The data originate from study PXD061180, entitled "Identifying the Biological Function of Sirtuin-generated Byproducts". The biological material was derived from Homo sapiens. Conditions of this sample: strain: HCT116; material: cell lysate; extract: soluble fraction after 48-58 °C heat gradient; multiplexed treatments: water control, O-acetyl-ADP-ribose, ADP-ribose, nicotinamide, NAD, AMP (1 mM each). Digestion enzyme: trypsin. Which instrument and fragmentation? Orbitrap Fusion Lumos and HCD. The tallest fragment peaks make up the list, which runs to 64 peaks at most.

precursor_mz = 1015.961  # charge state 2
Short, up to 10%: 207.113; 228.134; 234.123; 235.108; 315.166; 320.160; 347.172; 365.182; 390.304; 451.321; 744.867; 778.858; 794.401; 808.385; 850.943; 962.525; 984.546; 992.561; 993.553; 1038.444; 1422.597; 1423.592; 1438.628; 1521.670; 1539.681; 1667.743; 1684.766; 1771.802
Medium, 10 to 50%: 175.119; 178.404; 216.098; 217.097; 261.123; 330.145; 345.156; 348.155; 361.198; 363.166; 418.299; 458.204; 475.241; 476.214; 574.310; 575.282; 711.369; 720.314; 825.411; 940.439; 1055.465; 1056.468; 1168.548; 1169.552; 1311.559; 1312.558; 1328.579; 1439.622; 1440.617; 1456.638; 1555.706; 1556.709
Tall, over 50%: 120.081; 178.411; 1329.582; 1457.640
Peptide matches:
1. [+42.0106]-AFSQVQC[+57.0215]LDDNHVNWR (0.99)
Mods: acetylation on the N-terminus and carbamidomethylation on C7
Elemental formula: C87H127N27O28S
Share of listed intensity explained: 68%
Protein: Protein FAM83G (FAM83G, A6ND36)
Location: 2-17
Organism: Homo sapiens
Precursor neutral mass: 2029.907 Da
Order taken from the database: A1-F2
Identified fragments: 175.12: y1, 361.20: y2, 475.24: y3, 574.31: y4, 711.37: y5, 825.41: y6, 940.44: y7, 1055.47: y8, 1168.55: y9, 1328.58: y10, 1456.64: y11, 1555.71: y12, 261.12: b2, 348.16: b3, 476.21: b4, 575.28: b5, 808.39: y6-NH3, 1038.44: y8-NH3, 1311.56: y10-NH3, 1438.63: y11-H2O, 330.15: b3-H2O, 458.20: b4-H2O, 320.16: a3, 207.11: FS-CO internal, 216.10: SQ internal, 217.10: FS-H2O internal, 228.13: QV internal, 235.11: FS internal, 315.17: SQV internal, 345.16: FSQ-H2O internal, 363.17: FSQ internal, 120.08: F immonium, 1056.47: y8+i, 1169.55: y9+i, 1312.56: y10-NH3+i, 1329.58: y10+i